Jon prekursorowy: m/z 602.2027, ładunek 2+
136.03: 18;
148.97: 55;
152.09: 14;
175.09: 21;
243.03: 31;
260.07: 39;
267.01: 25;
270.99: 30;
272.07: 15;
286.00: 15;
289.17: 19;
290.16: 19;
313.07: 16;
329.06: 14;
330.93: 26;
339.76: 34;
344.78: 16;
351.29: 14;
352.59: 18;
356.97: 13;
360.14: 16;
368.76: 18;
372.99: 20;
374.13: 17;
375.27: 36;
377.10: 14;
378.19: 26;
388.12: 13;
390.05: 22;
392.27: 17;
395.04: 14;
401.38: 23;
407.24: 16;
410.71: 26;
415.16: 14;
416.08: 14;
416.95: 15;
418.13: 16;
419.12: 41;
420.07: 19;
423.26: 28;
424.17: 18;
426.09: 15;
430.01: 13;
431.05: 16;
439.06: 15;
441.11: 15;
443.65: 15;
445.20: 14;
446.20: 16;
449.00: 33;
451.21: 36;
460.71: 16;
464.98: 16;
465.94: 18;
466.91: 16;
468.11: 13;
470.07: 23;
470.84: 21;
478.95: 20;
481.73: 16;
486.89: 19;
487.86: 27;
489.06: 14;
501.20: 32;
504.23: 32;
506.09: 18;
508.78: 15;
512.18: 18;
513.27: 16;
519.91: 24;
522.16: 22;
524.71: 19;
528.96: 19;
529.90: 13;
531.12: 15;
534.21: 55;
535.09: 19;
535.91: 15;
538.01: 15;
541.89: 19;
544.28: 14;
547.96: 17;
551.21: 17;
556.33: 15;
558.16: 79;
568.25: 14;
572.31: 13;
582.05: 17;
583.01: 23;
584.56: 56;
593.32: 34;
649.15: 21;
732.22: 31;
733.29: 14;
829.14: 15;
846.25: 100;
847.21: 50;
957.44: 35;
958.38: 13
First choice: MQNT(+79.97)DDEDR, probability 0.99
Chemical formula: C41H67N14O24PS
Theoretical neutral mass: 1202.3911 Da
Error: -0.2 ppm
Protein match: RNA polymerase-associated protein LEO1 (Leo1, Q5XJE5)
Protein positions: 186-194
Protein's organism: Mus musculus
Precursor neutral mass: 1202.391 Da
Residues the ladder does not order: M1-Q2, N3-T4
Matched peaks:
846.25 y7-H3PO4+
534.21 y4+
847.21 y7-H3PO4+ isotope
419.12 y3+
260.07 b2+
593.32 prec-H2O++
243.03 b2-NH3+
732.22 y6-H3PO4+
649.15 y5+
175.09 y1+
290.16 y2+
535.09 y4+ isotope
733.29 y6-H3PO4+ isotope

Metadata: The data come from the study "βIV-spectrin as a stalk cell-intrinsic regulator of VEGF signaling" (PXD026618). Sampled organism(s): Mus musculus. Instrument of acquisition: Orbitrap Fusion Lumos. Fragments were measured at unit resolution, so match them within 0.5 m/z.